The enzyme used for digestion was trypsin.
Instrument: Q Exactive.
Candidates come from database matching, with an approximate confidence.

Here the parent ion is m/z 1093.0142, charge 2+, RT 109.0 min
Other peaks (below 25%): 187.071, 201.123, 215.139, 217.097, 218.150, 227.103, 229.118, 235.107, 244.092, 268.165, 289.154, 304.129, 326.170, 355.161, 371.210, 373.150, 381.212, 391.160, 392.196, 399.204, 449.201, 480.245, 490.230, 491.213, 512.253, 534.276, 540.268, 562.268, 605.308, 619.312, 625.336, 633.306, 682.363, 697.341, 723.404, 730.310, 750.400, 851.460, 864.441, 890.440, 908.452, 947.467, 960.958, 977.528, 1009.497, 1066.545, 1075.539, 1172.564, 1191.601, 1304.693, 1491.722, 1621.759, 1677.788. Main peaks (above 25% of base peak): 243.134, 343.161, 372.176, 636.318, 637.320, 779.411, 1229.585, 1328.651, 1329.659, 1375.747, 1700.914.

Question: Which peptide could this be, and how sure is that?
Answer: FSSSVGEYVGYTEPGLMYAK
Estimated confidence: 99%
Next best: -

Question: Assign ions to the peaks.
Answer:
int GE: 187.071
y2-NH3: 201.123
b2-H2O: 217.097
y2: 218.150
int EP: 227.103
b2: 235.107
int PGL: 268.165
b3-H2O: 304.129
y3: 381.212
b4-H2O: 391.160
int PGLM: 399.204
int VGEY: 449.201
b5-H2O: 490.230
int YTEP: 491.213
y4: 512.253
int PGLMY: 562.268
y5: 625.336
int PGLMYA: 633.306
y6: 682.363
y7: 779.411
y8-H2O: 890.440
y8: 908.452
y9: 1009.497
y10: 1172.564
y11: 1229.585
y12: 1328.651
y12 M+1: 1329.659
y13: 1491.722
y15: 1677.788

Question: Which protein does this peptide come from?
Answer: MHC class II antigen beta chain (Dila-DAB, Q06KB0), residues 56 to 75.

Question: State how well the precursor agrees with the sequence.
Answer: A theoretical m/z of 1093.0115 puts the error at +2.4 ppm.